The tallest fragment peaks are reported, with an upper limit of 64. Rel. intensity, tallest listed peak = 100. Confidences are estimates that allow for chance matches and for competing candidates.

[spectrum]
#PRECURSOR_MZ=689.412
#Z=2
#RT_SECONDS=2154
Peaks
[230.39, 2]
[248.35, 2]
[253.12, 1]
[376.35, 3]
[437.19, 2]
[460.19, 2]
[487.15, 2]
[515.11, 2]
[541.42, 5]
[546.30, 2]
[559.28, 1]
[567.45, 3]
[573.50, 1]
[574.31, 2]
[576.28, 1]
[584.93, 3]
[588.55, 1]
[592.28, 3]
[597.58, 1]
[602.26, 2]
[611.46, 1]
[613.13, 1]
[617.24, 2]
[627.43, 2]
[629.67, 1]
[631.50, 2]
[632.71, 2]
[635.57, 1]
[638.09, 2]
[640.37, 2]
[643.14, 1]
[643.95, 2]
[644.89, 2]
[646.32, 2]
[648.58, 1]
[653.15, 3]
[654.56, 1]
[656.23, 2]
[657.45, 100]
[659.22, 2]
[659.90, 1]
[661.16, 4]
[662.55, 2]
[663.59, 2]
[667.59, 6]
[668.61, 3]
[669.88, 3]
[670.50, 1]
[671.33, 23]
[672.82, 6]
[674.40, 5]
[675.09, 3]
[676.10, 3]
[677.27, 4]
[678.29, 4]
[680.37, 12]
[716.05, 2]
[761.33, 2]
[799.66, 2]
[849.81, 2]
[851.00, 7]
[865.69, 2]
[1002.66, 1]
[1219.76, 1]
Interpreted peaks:
y1	376.35
b4	662.55
p-H2O(2+)	680.37
Plausible peptides: {"(+229.16)-EGVM(+15.99)VAK(+42.01)K(+229.16)": 0.90}
Share of listed intensity explained: 6%
Bond coverage: 2 of 7
Residues whose order the peaks leave open: E1-M4, V5-K7

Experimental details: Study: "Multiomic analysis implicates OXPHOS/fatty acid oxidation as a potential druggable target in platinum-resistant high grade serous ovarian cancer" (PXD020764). The biological material was derived from Homo sapiens. Sample details: material: cells; health: high grade serous ovarian cancer; extract: acetyl-lysine peptide enrichment (acetylome); multiplexed conditions: cell line pairs (platinum-sensitive and resistant), carboplatin 8 h, 24 h or vehicle, plus bridge channel. Protease used: trypsin. The instrument in this experiment was Orbitrap Fusion; ions were fragmented by CID. Low-resolution MS/MS; allow 0.5 m/z on fragment masses.